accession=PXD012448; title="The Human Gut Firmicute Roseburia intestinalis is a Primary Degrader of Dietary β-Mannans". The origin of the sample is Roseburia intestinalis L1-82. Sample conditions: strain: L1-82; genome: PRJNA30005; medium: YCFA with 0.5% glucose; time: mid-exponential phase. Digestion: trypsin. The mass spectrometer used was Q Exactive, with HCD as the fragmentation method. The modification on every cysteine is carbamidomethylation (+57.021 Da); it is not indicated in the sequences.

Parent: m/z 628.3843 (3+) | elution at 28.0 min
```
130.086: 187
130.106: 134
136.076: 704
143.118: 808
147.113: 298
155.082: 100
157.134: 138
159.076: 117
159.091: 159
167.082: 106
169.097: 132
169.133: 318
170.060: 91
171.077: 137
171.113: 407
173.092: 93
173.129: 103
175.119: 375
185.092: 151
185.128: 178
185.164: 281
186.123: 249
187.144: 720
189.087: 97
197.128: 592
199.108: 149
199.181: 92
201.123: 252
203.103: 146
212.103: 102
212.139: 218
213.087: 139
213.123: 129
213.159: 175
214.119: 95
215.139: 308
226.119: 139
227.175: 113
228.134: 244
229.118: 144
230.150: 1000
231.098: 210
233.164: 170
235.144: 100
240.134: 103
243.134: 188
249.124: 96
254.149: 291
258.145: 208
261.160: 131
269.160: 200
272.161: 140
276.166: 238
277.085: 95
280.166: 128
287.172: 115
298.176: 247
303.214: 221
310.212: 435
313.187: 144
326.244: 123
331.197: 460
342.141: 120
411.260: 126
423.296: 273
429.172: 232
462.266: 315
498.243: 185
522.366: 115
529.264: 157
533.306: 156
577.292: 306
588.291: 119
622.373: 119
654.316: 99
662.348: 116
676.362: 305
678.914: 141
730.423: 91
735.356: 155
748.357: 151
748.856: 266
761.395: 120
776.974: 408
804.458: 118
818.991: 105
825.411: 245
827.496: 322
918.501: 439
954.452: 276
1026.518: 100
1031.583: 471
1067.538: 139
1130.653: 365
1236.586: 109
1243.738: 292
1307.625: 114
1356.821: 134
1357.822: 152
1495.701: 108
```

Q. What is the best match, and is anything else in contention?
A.
  TKTPVILVINKVDTVSR (confidence 99%)

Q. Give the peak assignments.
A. 175.12 = y1; 212.14 = b2-H2O; 213.12 = b2-NH3; 230.15 = b2; 280.17 = TPV-H2O internal; 298.18 = TPV internal; 310.21 = PVI internal; 313.19 = b3-H2O; 326.24 = VIL internal; 331.20 = b3; 411.26 = TPVI internal; 423.30 = PVIL internal; 462.27 = y4; 522.37 = PVILV internal; 577.29 = y5; 622.37 = y11(2+); 676.36 = y6; 678.91 = y12(2+); 776.97 = y14(2+); 804.46 = y7; 818.99 = y15-NH3(2+); 827.50 = y15(2+); 918.50 = y8; 1031.58 = y9; 1130.65 = y10; 1243.74 = y11; 1356.82 = y12; 1357.82 = y12+i

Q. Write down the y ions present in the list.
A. y1, y4, y5, y6, y7, y8, y9, y10, y11, y12, y14 and y15.

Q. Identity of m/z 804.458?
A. The signal at m/z 804.458 is annotated y7: the last 7 residues (KVDTVSR), charge 1+.

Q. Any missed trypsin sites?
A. Missed cleavage count: 2; located after K2 and K11.

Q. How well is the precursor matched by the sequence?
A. Calc. m/z 628.3823, error +3.1 ppm.